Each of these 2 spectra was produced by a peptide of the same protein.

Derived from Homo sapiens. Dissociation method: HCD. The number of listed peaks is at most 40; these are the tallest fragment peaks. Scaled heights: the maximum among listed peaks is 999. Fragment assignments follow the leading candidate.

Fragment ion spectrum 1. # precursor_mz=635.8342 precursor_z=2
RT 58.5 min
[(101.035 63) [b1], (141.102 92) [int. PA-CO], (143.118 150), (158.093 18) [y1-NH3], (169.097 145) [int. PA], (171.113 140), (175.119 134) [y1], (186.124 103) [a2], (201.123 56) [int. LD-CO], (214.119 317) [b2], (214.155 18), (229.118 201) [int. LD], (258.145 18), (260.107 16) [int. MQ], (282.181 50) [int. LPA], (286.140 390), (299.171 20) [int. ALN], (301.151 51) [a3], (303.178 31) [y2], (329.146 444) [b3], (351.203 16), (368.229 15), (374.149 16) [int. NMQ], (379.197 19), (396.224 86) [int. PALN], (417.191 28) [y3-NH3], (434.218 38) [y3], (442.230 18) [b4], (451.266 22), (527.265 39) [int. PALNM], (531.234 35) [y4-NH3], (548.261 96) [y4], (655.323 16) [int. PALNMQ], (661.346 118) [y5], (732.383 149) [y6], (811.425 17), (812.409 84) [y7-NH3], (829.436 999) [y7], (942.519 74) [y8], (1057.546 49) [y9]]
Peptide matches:
1. (carb)-GLDLPALNMQR (prob. 99%)

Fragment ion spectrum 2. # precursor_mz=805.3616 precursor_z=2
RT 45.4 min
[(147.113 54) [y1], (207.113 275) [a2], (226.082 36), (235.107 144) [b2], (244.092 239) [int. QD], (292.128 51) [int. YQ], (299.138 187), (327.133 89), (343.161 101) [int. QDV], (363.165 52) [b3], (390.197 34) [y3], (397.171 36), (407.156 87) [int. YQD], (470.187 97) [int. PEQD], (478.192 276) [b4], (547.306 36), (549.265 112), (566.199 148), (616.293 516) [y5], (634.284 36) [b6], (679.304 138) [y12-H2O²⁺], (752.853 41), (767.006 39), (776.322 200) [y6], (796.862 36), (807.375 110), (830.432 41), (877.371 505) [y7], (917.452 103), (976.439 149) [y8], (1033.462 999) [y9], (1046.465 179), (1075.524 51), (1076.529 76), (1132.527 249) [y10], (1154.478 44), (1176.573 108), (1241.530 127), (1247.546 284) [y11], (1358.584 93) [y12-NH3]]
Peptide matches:
1. AYQDVGVTC(cam)PEQDK (prob. 99%)

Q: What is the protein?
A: Myeloperoxidase (MPO, P05164).

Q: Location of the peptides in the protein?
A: AYQDVGVTCPEQDK (159-172), GLDLPALNMQR (580-590).

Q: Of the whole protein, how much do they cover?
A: Out of 745 residues, 25; that is 3%.